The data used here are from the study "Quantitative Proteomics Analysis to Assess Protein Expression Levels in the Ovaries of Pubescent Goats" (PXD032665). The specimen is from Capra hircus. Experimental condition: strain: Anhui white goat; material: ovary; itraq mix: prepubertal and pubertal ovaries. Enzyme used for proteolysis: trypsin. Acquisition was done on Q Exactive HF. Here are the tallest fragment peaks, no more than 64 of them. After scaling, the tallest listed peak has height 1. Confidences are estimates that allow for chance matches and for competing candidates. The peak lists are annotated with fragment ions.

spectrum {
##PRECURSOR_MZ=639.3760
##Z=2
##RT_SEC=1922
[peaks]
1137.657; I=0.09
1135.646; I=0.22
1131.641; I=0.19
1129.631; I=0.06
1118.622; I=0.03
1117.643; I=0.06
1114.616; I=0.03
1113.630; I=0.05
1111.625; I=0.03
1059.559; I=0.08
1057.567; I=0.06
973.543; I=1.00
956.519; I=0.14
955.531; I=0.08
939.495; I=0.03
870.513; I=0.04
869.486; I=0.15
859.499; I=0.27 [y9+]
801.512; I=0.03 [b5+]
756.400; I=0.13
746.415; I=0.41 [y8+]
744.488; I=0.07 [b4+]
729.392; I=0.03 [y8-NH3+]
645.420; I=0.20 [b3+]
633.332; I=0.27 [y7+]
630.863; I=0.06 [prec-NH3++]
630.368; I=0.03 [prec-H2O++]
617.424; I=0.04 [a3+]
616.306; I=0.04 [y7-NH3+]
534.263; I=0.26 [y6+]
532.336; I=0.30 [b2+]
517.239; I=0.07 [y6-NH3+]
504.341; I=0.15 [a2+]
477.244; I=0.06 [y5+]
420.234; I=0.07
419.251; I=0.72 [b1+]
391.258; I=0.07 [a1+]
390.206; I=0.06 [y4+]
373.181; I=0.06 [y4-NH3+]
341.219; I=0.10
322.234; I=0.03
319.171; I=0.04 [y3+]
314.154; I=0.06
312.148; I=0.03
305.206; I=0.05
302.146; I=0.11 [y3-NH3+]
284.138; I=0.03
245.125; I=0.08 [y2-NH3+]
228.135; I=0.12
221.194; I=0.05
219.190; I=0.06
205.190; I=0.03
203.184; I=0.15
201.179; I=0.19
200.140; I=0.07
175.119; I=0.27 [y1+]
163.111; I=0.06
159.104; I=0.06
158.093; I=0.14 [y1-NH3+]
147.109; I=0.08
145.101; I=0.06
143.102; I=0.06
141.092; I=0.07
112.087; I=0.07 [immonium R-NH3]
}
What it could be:
#1 (+304.21)-NILVGSAGSR, high
PTMs: an iTRAQ 8-plex tag on the N-terminus | Elemental formula: C47[13C]7H96N17[15N]O17 | Precursor error: -2.5 ppm | Backbone bonds with an ion: 8 of 9 | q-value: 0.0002 | Residues whose order the peaks leave open: G8-S9